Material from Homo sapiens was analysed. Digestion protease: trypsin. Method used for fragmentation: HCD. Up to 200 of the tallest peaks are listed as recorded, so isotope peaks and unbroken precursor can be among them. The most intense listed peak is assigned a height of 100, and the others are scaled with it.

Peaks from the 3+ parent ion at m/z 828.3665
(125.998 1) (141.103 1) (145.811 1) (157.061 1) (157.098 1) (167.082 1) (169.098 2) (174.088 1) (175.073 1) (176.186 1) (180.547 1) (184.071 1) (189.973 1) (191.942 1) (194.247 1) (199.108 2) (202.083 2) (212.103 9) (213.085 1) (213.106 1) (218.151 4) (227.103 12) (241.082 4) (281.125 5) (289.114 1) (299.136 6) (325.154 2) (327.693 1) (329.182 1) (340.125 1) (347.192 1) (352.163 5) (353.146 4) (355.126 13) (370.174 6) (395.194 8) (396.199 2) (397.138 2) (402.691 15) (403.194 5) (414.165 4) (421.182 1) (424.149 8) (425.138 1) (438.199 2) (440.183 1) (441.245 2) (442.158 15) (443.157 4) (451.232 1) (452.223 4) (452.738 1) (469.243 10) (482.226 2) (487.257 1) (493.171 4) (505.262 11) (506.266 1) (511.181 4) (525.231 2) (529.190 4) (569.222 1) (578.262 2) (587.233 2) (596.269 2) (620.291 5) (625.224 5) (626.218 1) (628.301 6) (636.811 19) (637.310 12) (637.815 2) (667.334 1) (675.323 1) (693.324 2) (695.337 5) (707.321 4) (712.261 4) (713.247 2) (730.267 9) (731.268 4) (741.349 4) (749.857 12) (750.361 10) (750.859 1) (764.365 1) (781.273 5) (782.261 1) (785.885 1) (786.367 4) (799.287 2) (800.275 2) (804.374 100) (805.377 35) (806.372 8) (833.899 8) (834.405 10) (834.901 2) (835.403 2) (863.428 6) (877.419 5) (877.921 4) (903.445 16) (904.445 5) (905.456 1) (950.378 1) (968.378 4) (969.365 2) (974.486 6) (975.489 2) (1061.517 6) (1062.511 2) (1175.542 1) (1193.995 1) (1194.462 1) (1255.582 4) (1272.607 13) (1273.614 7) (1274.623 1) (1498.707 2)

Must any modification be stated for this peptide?
Yes, namely cyclisation to pyroglutamate on the N-terminus.

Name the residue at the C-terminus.
Lysine (K)

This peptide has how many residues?
Its length is 25 residues.

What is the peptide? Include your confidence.
(pyro)-QENSSNSSPAPEPNSAVPSDGTEAK
Confidence: 99%

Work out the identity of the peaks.
141.103 PA-CO internal, 157.061 SS-H2O internal, 169.098 PA internal, 174.088 NS-CO internal, 175.073 SS internal, 184.071 NS-H2O internal, 199.108 PE-CO internal, 202.083 NS internal, 212.103 PN internal, 213.085 a2, 213.106 PN internal isotope, 218.151 y2, 227.103 PE internal, 241.082 b2, 281.125 PNS-H2O internal, 289.114 NSS internal, 299.136 PNS internal, 329.182 y3-H2O, 347.192 y3, 355.126 b3, 370.174 PNSA internal, 395.194 PAPE internal, 396.199 PAPE internal isotope, 402.691 y8++, 403.194 y8++ isotope, 414.165 a4, 424.149 b4-H2O, 438.199 PEPN internal, 442.158 b4, 443.157 b4 isotope, 452.223 y9++, 469.243 PNSAV internal, 487.257 y5-H2O, 505.262 y5, 506.266 y5 isotope, 511.181 b5-H2O, 525.231 PEPNS internal, 529.190 b5, 587.233 PSDGTE internal, 596.269 PEPNSA internal, 620.291 y6, 625.224 b6-H2O, 628.301 y13-NH3++, 636.811 y13++, 637.310 y13++ isotope, 637.815 y13++ 2nd isotope, 707.321 y7, 712.261 b7-H2O, 713.247 b7-NH3, 730.267 b7, 731.268 b7 isotope, 741.349 y15-NH3++, 749.857 y15++, 750.361 y15++ isotope, 750.859 y15++ 2nd isotope, 786.367 y8-H2O, 799.287 b8-H2O, 800.275 b8-NH3, 804.374 y8, 805.377 y8 isotope, 833.899 y17++, 834.405 y17++ isotope, 834.901 y17++ 2nd isotope, 835.403 y17++ 3rd isotope, 877.419 y18++, 877.921 y18++ isotope, 903.445 y9, 904.445 y9 isotope, 905.456 y9 2nd isotope, 974.486 y10, 975.489 y10 isotope, 1061.517 y11, 1062.511 y11 isotope, 1194.462 b12-NH3, 1255.582 y13-NH3, 1272.607 y13, 1273.614 y13 isotope, 1274.623 y13 2nd isotope, 1498.707 y15

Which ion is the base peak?
mz=804.374; ion=y8; description=the last 8 residues (PSDGTEAK), charge 1+

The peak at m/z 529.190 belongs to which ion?
You are looking at b5 at m/z 529.190, which corresponds to the first 5 residues (QENSS), charge 1+.